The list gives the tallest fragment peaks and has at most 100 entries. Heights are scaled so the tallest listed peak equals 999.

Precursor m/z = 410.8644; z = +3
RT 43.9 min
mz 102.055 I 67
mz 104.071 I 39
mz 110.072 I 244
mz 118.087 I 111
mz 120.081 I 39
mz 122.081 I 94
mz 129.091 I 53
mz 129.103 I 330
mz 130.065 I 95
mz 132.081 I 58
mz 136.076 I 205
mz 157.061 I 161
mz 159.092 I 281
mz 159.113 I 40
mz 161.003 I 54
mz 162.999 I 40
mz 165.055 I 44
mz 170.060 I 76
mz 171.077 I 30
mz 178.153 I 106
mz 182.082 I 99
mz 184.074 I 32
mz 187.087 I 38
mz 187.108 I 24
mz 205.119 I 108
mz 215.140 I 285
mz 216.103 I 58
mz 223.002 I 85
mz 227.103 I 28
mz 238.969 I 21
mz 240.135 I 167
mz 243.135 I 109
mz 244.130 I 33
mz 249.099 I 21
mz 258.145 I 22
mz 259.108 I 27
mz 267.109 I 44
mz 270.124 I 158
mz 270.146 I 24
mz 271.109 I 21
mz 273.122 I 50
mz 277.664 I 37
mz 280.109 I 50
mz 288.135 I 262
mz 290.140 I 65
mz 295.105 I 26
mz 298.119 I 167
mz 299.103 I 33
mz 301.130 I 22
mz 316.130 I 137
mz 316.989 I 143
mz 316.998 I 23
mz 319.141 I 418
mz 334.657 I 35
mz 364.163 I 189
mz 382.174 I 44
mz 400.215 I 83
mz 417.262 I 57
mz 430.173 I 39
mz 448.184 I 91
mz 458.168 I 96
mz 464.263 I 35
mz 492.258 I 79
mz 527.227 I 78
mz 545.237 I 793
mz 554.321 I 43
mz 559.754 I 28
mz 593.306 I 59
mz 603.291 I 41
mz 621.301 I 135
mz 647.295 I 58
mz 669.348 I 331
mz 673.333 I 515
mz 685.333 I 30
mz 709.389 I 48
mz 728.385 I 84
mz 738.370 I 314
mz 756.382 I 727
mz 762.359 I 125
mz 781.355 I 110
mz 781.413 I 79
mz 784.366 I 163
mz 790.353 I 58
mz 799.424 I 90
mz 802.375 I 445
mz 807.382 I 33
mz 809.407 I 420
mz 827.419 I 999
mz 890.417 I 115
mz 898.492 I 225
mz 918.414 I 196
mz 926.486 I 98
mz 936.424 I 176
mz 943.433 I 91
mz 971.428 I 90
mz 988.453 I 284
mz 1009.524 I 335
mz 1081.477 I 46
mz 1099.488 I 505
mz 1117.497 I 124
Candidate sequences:
1) IEWEKPEHY	0.99
Calculated mass: 1229.5717 Da; Precursor mass error: -0.3 ppm; Matched intensity: 37%; Bonds covered: 8 of 8; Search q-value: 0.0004; Observed mass: 1229.571 Da
What each peak is: 182.082 y(1), 319.141 y(2), 448.184 y(3), 545.237 y(4), 273.122 y(4)^2, 673.333 y(5), 802.375 y(6), 988.453 y(7), 1117.497 y(8), 243.135 b(2), 301.130 y(2)-H2O, 430.173 y(3)-H2O, 527.227 y(4)-H2O, 784.366 y(6)-H2O, 971.428 y(7)-NH3, 1099.488 y(8)-H2O, 215.140 a(2), 364.163 int(PEH), 492.258 int(KPEH), 102.055 Imm-E, 110.072 Imm-H, 136.076 Imm-Y, 159.092 Imm-W

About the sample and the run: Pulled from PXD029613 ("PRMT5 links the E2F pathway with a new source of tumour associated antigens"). Sample from Homo sapiens. Immunopeptidomics of HLA class I peptides from HCT116 colon cancer cells treated with the PRMT5 inhibitor T1-44 or DMSO vehicle. The aim is to find retained-intron-derived peptides presented on MHC class I after PRMT5 inhibition. Sample conditions: strain: HCT116; material: colon cancer cells. Prep note: protease digestion skipped. For these measurements the instrument was Orbitrap Fusion Lumos.